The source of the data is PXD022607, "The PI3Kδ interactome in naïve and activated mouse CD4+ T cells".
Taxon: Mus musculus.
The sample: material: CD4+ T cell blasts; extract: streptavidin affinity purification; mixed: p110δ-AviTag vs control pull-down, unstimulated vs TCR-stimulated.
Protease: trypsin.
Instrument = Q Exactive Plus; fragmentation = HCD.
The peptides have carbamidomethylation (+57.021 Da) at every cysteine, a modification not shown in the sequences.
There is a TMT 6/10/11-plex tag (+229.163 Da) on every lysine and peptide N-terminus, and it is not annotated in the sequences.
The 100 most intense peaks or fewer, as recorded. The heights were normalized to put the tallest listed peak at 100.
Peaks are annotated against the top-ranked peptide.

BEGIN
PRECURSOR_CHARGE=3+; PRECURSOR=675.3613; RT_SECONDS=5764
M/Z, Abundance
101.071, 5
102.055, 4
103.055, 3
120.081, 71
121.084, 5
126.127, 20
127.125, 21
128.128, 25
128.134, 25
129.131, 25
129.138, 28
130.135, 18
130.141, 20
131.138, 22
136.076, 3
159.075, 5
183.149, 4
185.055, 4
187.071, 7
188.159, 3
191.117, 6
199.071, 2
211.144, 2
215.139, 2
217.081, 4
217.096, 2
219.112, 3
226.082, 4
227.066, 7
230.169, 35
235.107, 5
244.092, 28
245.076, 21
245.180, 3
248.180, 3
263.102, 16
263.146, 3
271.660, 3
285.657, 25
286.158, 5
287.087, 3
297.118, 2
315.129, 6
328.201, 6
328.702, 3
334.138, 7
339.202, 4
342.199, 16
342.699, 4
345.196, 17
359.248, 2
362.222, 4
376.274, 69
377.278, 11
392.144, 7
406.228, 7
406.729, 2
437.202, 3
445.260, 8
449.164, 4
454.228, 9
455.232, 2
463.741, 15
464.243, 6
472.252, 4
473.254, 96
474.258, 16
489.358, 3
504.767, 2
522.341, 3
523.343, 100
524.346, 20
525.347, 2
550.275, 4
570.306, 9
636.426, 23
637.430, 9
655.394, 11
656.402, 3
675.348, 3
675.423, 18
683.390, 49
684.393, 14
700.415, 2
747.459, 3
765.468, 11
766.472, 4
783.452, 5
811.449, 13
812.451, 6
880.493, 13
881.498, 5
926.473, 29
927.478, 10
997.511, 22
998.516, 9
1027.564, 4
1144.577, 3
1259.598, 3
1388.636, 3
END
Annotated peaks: 376.274 y1 +K | 523.343 y2 +F | 636.426 y3 +L | 765.468 y4 +E | 880.493 y5 +D | 1027.564 y6 +F | 345.196 b1 +D | 473.254 b2 +Q | 570.306 b3 +P | 683.390 b4 +L | 811.449 b5 +Q | 926.473 b6 +D | 997.511 b7 +A | 1144.577 b8 +F | 1259.598 b9 +D | 1388.636 b10 +E | 359.248 y1-NH3 | 747.459 y4-H2O | 445.260 a2 | 655.394 a4 | 783.452 a5 | 159.075 int. DA-CO | 183.149 int. PL-CO | 187.071 int. DA | 191.117 int. AF-CO | 211.144 int. PL | 217.081 int. DE-CO | 219.112 int. AF | 227.066 int. DE-H2O | 235.107 int. FD-CO | 244.092 int. QD | 245.076 int. DE | 263.102 int. FD | 315.129 int. QDA | 334.138 int. DAF | 339.202 int. QPL | 392.144 int. FDE | 449.164 int. DAFD | 454.228 int. PLQD | 101.071 Q immonium | 102.055 E immonium | 120.081 F immonium | 230.169 intact tag | 126.127 reporter ion | 127.125 reporter ion | 128.128 reporter ion | 128.134 reporter ion | 129.131 reporter ion | 129.138 reporter ion | 130.135 reporter ion | 130.141 reporter ion | 131.138 reporter ion | 121.084 F immonium isotope | 377.278 y1 isotope | 455.232 int. PLQD isotope | 474.258 b2 isotope | 524.346 y2 isotope | 525.347 y2 2nd isotope | 637.430 y3 isotope | 656.402 a4 isotope | 684.393 b4 isotope | 766.472 y4 isotope | 812.451 b5 isotope | 881.498 y5 isotope | 927.478 b6 isotope | 998.516 b7 isotope
Candidates, best first:
1. DQPLQDAFDELFK (99%)
PTMs: only the fixed ones
Monoisotopic mass: 2023.0668 Da
Share of listed intensity explained: 86%
Protein match: Gamma-parvin (Parvg, Q9ERD8)
Residues whose order the peaks leave open: none